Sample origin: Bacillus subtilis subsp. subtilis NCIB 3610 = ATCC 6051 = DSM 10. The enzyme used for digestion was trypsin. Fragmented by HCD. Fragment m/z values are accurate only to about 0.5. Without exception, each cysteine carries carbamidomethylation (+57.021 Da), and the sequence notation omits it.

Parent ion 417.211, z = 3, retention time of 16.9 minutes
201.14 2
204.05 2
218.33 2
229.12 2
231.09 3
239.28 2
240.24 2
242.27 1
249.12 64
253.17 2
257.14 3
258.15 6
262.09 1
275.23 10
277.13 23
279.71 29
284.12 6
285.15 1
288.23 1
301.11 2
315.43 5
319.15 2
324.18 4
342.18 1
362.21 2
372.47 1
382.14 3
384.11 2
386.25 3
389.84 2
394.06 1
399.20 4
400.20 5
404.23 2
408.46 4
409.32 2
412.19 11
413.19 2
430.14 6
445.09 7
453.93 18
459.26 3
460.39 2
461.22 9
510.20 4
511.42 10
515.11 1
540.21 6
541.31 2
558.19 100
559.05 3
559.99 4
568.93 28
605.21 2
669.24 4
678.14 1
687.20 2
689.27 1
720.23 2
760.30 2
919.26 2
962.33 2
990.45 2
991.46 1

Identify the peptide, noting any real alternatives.
IDDQRYPSGAK
Assignment confidence: 99%

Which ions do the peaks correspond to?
[(229.12, "b2"), (257.14, "y3-H2O"), (258.15, "y3-NH3"), (275.23, "y3"), (389.84, "y7^2"), (453.93, "y8^2"), (459.26, "y5"), (511.42, "y9^2"), (568.93, "y10^2")]

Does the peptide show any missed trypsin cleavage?
The count is 1, after R5.

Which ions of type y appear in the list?
y3, y5, y7, y8, y9 and y10.